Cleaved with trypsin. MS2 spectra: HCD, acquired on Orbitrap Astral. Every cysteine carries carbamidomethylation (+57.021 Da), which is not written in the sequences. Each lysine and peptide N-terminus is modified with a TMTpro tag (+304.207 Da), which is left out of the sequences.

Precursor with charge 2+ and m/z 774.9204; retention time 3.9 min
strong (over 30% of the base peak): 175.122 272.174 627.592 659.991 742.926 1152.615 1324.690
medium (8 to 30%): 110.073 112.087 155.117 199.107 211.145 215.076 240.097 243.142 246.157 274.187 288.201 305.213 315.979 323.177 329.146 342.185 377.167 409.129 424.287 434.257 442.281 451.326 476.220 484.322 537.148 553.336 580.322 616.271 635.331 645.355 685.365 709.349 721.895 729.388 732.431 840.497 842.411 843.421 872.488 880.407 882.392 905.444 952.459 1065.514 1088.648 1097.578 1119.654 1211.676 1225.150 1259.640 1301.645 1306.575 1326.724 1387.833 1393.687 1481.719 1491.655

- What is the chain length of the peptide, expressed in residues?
  It has 10 residues.

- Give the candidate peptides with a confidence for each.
  EQM(ox)LNEPLVR - 98%

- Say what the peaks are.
  imm. R-17: 112.087
y1: 175.122
y2: 274.187
whole tag: 305.213
b1: 434.257
y4: 484.322
b3-64: 645.355
b3: 709.349
p-64(2+): 742.926
y7: 840.497
b6: 1065.514
y9-18: 1097.578

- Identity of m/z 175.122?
  The signal at m/z 175.122 is annotated y1: the last residue (R), charge 1+.

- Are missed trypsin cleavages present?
  None were missed.

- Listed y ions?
  y1, y2, y4 and y7.